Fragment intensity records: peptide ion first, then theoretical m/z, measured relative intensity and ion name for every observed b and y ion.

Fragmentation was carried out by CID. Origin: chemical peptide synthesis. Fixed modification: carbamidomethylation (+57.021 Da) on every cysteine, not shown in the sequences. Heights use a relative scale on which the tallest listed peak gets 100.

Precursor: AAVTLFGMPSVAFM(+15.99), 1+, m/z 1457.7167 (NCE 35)
456.2816; 1 "b_5" | 483.2272; 2 "y_4" | 603.3501; 12 "b_6" | 660.3715; 3 "b_7" | 667.3120; 100 "y_6" | 791.4120; 18 "b_8" |
798.3525; 10 "y_7" | 855.3739; 21 "y_8" | 888.4648; 3 "b_9" | 975.4968; 3 "b_10" | 1002.4423; 11 "y_9" | 1074.5652; 11 "b_11" |
1115.5264; 4 "y_10" | 1145.6023; 9 "b_12" | 1216.5741; 4 "y_11" | 1292.6708; 4 "b_13"

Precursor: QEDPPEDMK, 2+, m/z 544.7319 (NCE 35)
258.1085; 11 "b_2" | 261.6151; 2 "y_4^2" | 278.1533; 27 "y_2" | 310.1414; 1 "y_5^2" | 358.6678; 100 "y_6^2" | 373.1354; 17 "b_3" |
393.1802; 25 "y_3" | 416.1813; 29 "y_7^2" | 470.1881; 3 "b_4" | 480.7026; 8 "y_8^2" | 522.2228; 42 "y_4" | 567.2409; 3 "b_5" |
619.2756; 44 "y_5" | 696.2835; 4 "b_6" | 716.3284; 67 "y_6" | 811.3104; 13 "b_7" | 831.3553; 29 "y_7" | 942.3510; 10 "b_8" |
960.3979; 8 "y_8"

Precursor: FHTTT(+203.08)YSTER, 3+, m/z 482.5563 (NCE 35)
143.0709; 3 "b_2^2" | 152.5844; 3 "y_2^2" | 175.1190; 2 "y_1" | 244.1186; 12 "b_4^2" | 246.6243; 14 "y_4^2" | 285.1346; 35 "b_2" |
304.1616; 6 "y_2" | 328.1559; 9 "y_5^2" | 386.1823; 18 "b_3" | 396.1821; 2 "b_5^2" | 405.2092; 29 "y_3" | 492.2412; 13 "y_4" |
521.2298; 8 "b_7^2" | 581.2672; 100 "y_8^2" | 636.2750; 13 "b_9^2" | 649.7966; 12 "y_9^2" | 655.3046; 10 "y_5" | 959.4316; 6 "y_6"

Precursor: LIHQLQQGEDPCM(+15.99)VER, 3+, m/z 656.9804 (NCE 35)
304.1616; 7 "y_2" | 355.6516; 1 "y_5^2" | 364.2343; 3 "b_3" | 367.2214; 3 "b_6^2" | 403.2299; 8 "y_3" | 404.1780; 100 "y_6^2" |
431.2507; 9 "b_7^2" | 459.7614; 6 "b_8^2" | 461.6915; 33 "y_7^2" | 492.2929; 3 "b_4" | 524.2827; 30 "b_9^2" | 526.2128; 3 "y_8^2" |
550.2654; 6 "y_4" | 554.7235; 10 "y_9^2" | 581.7962; 94 "b_10^2" | 605.3770; 8 "b_5" | 618.7528; 11 "y_10^2" | 630.3226; 5 "b_11^2" |
682.7821; 3 "y_11^2" | 710.2960; 11 "y_5" | 733.4355; 21 "b_6" | 739.3242; 1 "y_12^2" | 783.8556; 6 "b_13^2" | 803.3534; 3 "y_13^2" |
807.3488; 70 "y_6" | 833.3898; 10 "b_14^2" | 861.4941; 14 "b_7" | 871.8829; 3 "y_14^2" | 897.9111; 18 "b_15^2" | 918.5156; 4 "b_8" |
922.3757; 32 "y_7" | 1047.5582; 12 "b_9" | 1051.4183; 6 "y_8" | 1108.4398; 8 "y_9" | 1162.5851; 29 "b_10"

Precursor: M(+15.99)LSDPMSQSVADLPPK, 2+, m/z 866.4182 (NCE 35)
261.1267; 10 "b_2" | 341.2183; 83 "y_3" | 348.1588; 5 "b_3" | 454.3024; 37 "y_4" | 463.1857; 26 "b_4" | 477.7664; 3 "y_9^2" |
521.2824; 3 "y_10^2" | 560.2385; 3 "b_5" | 569.3293; 10 "y_5" | 586.8026; 3 "y_11^2" | 635.3290; 29 "y_12^2" | 640.3665; 23 "y_6" |
691.2789; 15 "b_6" | 692.8425; 5 "y_13^2" | 736.3585; 12 "y_14^2" | 739.4349; 12 "y_7" | 778.3110; 12 "b_7" | 792.9005; 8 "y_15^2" |
826.4669; 29 "y_8" | 906.3696; 19 "b_8" | 954.5255; 15 "y_9" | 993.4016; 4 "b_9" | 1041.5575; 24 "y_10" | 1092.4700; 13 "b_10" |
1163.5071; 6 "b_11" | 1172.5980; 6 "y_11" | 1269.6508; 100 "y_12" | 1278.5341; 28 "b_12" | 1384.6777; 21 "y_13" | 1391.6182; 82 "b_13" |
1471.7097; 23 "y_14" | 1488.6709; 9 "b_14" | 1585.7236; 3 "b_15"

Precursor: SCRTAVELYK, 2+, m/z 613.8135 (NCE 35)
248.0699; 1 "b_2" | 310.1761; 35 "y_2" | 338.1658; 2 "b_6^2" | 402.6871; 2 "b_7^2" | 404.1711; 6 "b_3" | 423.2602; 33 "y_3" |
459.2291; 8 "b_8^2" | 490.2822; 3 "y_8^2" | 505.2188; 3 "b_4" | 540.7607; 4 "b_9^2" | 552.3028; 16 "y_4" | 570.2975; 6 "y_9^2" |
576.2559; 7 "b_5" | 651.3712; 4 "y_5" | 675.3243; 22 "b_6" | 722.4083; 5 "y_6" | 804.3669; 76 "b_7" | 823.4560; 9 "y_7" |
917.4509; 100 "b_8" | 1080.5143; 61 "b_9"

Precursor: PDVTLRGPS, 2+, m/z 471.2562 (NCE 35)
203.1026; 5 "y_2" | 213.0870; 76 "b_2" | 260.1241; 7 "y_3" | 312.1554; 32 "b_3" | 341.6978; 2 "b_6^2" | 365.2163; 2 "y_7^2" |
370.2085; 2 "b_7^2" | 413.2031; 11 "b_4" | 416.2252; 23 "y_4" | 418.7349; 15 "b_8^2" | 526.2871; 4 "b_5" | 529.3093; 39 "y_5" |
630.3569; 100 "y_6" | 682.3882; 17 "b_6" | 729.4254; 75 "y_7" | 739.4097; 7 "b_7" | 844.4523; 28 "y_8"

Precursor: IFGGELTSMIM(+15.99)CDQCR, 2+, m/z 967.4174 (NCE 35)
335.1496; 5 "y_2" | 463.2082; 15 "y_3" | 504.2453; 11 "b_5" | 578.2351; 11 "y_4" | 608.7325; 2 "y_9^2" | 617.3293; 10 "b_6" |
659.2563; 3 "y_10^2" | 715.7984; 4 "y_11^2" | 718.3770; 6 "b_7" | 738.2657; 39 "y_5" | 780.3197; 3 "y_12^2" | 805.4091; 9 "b_8" |
808.8304; 5 "y_13^2" | 837.3411; 39 "y_14^2" | 885.3011; 100 "y_6" | 910.8754; 17 "y_15^2" | 936.4495; 26 "b_9" | 998.3853; 67 "y_7" |
1049.5336; 26 "b_10" | 1129.4257; 43 "y_8" | 1196.5690; 15 "b_11" | 1216.4578; 87 "y_9" | 1317.5054; 66 "y_10" | 1356.5996; 5 "b_12" |
1430.5895; 23 "y_11" | 1471.6266; 11 "b_13" | 1559.6321; 3 "y_12" | 1599.6852; 6 "b_14" | 1673.6750; 5 "y_14" | 1759.7158; 4 "b_15"

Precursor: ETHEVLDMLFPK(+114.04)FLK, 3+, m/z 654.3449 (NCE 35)
260.1969; 2 "y_2" | 373.7316; 28 "y_5^2" | 407.2653; 5 "y_3" | 447.2658; 33 "y_6^2" | 478.2131; 7 "b_8^2" | 497.1991; 2 "b_4" |
503.8078; 12 "y_7^2" | 534.7551; 11 "b_9^2" | 569.3281; 23 "y_8^2" | 596.2675; 5 "b_5" | 608.2894; 7 "b_10^2" | 626.8416; 8 "y_9^2" |
683.3836; 1 "y_10^2" | 709.3515; 2 "b_6" | 732.9178; 1 "y_11^2" | 746.4559; 100 "y_5" | 777.8847; 1 "b_12^2" | 797.4391; 2 "y_12^2" |
824.3785; 8 "b_7" | 851.4189; 3 "b_13^2" | 865.9686; 8 "y_13^2" | 893.5244; 35 "y_6" | 907.9609; 29 "b_14^2" | 916.4924; 2 "y_14^2" |
955.4189; 16 "b_8" | 1006.6084; 4 "y_7" | 1068.5031; 20 "b_9" | 1215.5714; 5 "b_10"

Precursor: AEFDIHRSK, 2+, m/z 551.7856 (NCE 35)
201.0870; 11 "b_2" | 234.1448; 5 "y_2" | 264.1561; 1 "y_4^2" | 320.6981; 8 "y_5^2" | 348.1554; 2 "b_3" | 378.2116; 4 "y_6^2" |
390.2459; 14 "y_3" | 435.2169; 7 "b_7^2" | 451.7458; 100 "y_7^2" | 463.1823; 18 "b_4" | 478.7329; 8 "b_8^2" | 516.2671; 5 "y_8^2" |
527.3049; 28 "y_4" | 576.2664; 6 "b_5" | 640.3889; 34 "y_5" | 713.3253; 12 "b_6" | 755.4158; 12 "y_6" | 869.4265; 11 "b_7" |
902.4843; 11 "y_7" | 956.4584; 6 "b_8"

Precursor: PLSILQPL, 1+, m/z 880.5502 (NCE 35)
298.1761; 1 "b_3" | 357.2133; 2 "y_3" | 411.2602; 4 "b_4" | 470.2973; 1 "y_4" | 524.3442; 9 "b_5" | 652.4028; 100 "b_6" |
670.4134; 2 "y_6" | 749.4556; 4 "b_7"